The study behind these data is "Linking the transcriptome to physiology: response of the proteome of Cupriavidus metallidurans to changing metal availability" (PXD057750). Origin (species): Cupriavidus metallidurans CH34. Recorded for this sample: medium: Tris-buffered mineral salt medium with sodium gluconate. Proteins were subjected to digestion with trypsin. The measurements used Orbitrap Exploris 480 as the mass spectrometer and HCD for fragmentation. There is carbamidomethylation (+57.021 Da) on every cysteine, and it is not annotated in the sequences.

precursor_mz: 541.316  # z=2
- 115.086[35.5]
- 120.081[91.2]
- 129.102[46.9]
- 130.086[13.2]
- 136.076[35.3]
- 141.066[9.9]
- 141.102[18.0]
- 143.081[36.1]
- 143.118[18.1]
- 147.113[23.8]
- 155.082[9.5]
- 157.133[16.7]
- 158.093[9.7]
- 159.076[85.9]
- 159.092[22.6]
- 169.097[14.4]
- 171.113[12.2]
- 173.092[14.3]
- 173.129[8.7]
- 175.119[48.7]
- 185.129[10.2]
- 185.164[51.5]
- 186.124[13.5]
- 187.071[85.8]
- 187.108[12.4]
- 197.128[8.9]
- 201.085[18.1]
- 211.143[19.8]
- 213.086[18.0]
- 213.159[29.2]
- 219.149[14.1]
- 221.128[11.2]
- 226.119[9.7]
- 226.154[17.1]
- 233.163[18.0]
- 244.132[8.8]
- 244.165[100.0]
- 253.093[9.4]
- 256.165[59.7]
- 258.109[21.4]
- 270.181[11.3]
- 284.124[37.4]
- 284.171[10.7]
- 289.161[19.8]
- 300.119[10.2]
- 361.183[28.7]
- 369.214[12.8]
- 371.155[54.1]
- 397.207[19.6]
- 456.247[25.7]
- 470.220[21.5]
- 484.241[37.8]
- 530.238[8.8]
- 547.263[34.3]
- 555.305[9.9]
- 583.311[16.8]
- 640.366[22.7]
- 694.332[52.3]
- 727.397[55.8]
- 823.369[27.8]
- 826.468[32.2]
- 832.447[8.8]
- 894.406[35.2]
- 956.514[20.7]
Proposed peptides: {"AAIVSPDAIPK": "near certain, 99%"}
Formula: C49H84N12O15
Share of listed intensity explained: 33%
Backbone bonds with an ion: 6 of 10
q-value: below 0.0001
Species: Cupriavidus metallidurans
Order not fixed by the main ion series: P6-I9
Interpreted peaks: 147.113 [y1], 244.165 [y2], 640.366 [y6], 727.397 [y7], 826.468 [y8], 143.081 [b2], 256.165 [b3], 129.102 [y1-H2O], 130.086 [y1-NH3], 226.154 [y2-H2O], 115.086 [a2], 284.124 [internal PDA], 300.119 [internal SPD], 371.155 [internal SPDA], 397.207 [internal PDAI]